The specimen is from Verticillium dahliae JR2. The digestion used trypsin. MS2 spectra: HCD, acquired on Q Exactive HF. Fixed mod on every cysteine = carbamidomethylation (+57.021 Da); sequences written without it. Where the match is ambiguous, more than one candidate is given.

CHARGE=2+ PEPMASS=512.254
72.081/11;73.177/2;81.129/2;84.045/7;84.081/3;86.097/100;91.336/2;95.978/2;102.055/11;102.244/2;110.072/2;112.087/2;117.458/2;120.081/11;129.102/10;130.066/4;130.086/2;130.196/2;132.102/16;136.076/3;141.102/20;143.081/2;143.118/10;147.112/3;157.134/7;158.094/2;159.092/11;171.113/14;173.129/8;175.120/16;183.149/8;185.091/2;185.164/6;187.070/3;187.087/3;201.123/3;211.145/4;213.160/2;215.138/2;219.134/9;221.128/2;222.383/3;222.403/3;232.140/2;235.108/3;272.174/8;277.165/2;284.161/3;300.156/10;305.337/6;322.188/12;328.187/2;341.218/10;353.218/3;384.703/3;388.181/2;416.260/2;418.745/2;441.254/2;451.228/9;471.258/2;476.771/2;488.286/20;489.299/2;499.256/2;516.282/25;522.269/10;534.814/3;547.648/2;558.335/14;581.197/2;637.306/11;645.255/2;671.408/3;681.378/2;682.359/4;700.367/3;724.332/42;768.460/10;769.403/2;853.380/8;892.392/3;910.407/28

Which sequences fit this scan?
- LGESWEFR (confidence 0.90)

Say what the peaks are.
84.045 -> immonium E-H2O, 86.097 -> immonium L/I, 102.055 -> immonium E, 112.087 -> immonium R-NH3, 120.081 -> immonium F, 143.118 -> a2, 158.094 -> y1-NH3, 159.092 -> immonium W, 171.113 -> b2, 175.120 -> y1, 187.070 -> internal-GE, 300.156 -> b3, 322.188 -> y2, 451.228 -> y3, 637.306 -> y4, 724.332 -> y5, 853.380 -> y6, 892.392 -> y7-H2O, 910.407 -> y7

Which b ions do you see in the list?
b2 and b3.